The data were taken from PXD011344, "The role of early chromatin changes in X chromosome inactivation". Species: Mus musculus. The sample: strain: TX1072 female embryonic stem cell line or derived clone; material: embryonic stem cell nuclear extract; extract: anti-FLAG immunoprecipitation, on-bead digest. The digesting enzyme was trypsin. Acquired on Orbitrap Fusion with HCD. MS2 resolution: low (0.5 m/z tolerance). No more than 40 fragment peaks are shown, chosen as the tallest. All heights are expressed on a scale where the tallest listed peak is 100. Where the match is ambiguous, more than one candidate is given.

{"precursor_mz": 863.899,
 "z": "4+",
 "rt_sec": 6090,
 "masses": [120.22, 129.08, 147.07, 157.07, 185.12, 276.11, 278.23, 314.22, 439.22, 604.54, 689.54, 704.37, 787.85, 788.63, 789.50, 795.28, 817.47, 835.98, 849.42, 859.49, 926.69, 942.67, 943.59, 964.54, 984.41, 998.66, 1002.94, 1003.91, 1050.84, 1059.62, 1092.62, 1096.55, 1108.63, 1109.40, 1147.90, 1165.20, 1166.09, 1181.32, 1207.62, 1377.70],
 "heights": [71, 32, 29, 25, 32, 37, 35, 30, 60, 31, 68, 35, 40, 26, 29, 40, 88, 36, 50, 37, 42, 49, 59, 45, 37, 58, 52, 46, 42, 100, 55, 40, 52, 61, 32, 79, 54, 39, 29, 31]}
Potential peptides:
1. FRCPEALFQPSFLGMESC[Dioxidation]GIHETTFNSIMK (0.25)
2. FRCPEALFQPSFLGM[Dioxidation]ESCGIHETTFNSIMK (0.10)
Localization is not certain.
Measured neutral mass: 3451.567 Da
Peak labels for the leading candidate: [(120.22, "F immonium"), (129.08, "y1-H2O"), (147.07, "y1"), (276.11, "a2"), (278.23, "y2"), (604.54, "y10^2"), (689.54, "y12^2"), (704.37, "b6"), (787.85, "y21^3"), (795.28, "b21^3"), (817.47, "b7"), (859.49, "prec-H2O^4"), (964.54, "b8"), (1050.84, "y28^3"), (1092.62, "b9"), (1181.32, "y21^2"), (1207.62, "y10"), (1377.70, "y12")]